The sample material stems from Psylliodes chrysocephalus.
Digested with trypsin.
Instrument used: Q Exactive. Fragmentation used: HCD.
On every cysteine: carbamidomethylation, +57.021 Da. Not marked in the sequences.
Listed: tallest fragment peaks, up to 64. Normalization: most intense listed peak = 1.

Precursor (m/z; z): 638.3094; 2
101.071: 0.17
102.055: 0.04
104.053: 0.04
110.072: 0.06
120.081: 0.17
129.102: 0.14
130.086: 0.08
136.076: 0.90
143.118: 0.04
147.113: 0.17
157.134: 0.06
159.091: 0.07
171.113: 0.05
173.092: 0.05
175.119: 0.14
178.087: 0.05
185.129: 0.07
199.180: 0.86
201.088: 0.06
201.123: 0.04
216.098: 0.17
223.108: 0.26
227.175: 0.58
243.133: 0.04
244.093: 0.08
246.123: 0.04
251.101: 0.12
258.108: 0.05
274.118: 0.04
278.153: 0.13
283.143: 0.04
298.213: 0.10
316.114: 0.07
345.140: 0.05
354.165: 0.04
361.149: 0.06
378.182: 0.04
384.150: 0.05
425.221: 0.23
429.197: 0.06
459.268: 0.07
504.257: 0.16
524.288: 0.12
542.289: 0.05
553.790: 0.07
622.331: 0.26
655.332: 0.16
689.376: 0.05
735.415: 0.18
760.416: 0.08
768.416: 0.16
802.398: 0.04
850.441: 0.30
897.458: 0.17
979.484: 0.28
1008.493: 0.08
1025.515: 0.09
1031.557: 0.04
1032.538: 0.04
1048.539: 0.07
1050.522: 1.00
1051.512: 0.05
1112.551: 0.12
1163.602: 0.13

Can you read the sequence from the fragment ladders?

The 2+ precursor ion, m/z 638.3094, has neutral mass 1274.604 Da.

y series, read from the C-terminus, beginning at water plus a proton (19.018):
y1 147.113: +128.095 = K
y2 278.153: +131.040 = M
y3 425.221: +147.068 = F
y4 524.288: +99.067 = V
y5 655.332: +131.044 = M
y6 768.416: +113.084 = L/I
y7 897.458: +129.042 = E
y8 1025.515: +128.057 = Q
y9 1112.551: +87.036 = S
Delta (MH+ - last y): 163.06 = Y

Result: YSQELMVFMK, 1274.604 Da (calculated). The ladders do not distinguish L from I.

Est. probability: 0.99
Ion assignments:
147.113,y1
278.153,y2
425.221,y3
524.288,y4
655.332,y5
768.416,y6
897.458,y7
1025.515,y8
1112.551,y9
251.101,b2
129.102,y1-H2O
130.086,y1-NH3
1008.493,y8-NH3
504.257,y8-H2O²⁺
361.149,b3-H2O
223.108,a2
345.140,int. SQE
378.182,int. MVF
101.071,imm. Q
102.055,imm. E
104.053,imm. M
120.081,imm. F
136.076,imm. Y